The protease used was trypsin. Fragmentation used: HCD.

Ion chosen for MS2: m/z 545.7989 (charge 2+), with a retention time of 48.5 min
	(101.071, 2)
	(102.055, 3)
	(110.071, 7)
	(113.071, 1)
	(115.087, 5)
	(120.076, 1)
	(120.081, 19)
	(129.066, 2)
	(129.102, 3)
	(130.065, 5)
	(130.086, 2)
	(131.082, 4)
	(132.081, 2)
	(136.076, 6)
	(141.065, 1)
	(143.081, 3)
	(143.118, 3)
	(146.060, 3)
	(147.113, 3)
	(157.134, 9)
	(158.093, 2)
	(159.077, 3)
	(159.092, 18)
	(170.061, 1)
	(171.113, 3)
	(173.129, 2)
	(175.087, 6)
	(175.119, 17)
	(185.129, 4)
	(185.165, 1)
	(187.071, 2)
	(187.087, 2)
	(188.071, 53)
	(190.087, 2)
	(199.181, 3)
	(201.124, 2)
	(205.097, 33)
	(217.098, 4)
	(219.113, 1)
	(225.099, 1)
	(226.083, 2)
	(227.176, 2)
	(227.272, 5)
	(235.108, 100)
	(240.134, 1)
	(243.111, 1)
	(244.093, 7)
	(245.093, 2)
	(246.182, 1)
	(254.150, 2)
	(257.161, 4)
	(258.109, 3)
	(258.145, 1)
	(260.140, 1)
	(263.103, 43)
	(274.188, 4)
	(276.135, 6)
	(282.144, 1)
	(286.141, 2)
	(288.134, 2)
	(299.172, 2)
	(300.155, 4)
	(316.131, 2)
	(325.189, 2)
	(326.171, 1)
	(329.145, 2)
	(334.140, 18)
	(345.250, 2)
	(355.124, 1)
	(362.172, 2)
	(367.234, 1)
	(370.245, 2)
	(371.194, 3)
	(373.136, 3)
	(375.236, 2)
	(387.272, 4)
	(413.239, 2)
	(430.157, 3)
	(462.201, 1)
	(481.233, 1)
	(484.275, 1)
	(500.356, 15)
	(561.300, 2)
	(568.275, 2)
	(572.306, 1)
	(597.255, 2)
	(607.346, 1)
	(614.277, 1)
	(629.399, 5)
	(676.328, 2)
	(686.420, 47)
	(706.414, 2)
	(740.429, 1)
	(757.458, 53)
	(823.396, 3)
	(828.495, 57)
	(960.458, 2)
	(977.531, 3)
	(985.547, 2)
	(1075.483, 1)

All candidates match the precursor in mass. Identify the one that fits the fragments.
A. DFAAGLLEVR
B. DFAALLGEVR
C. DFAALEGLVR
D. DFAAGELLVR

The peptide is DFAAGELLVR (D). Matched b and y ions stand at 9 for A, 7 for B, 8 for C and 11 for D.

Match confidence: confident, 99%
Annotation:
175.119	y1
274.188	y2
387.272	y3
500.356	y4
629.399	y5
686.420	y6
757.458	y7
828.495	y8
263.103	b2
334.140	b3
462.201	b5
158.093	y1-NH3
257.161	y2-NH3
370.245	y3-NH3
740.429	y7-NH3
245.093	b2-H2O
316.131	b3-H2O
235.108	a2
101.071	int AG-CO
115.087	int AA-CO
129.066	int AG
143.081	int AA
159.077	int GE-CO
187.071	int GE
199.181	int LL-CO
219.113	int FA
227.176	int LL
258.109	int AGE
282.144	int GEL-H2O
300.155	int GEL
329.145	int AAGE
371.194	int AGEL
413.239	int GELL
102.055	imm E
120.081	imm F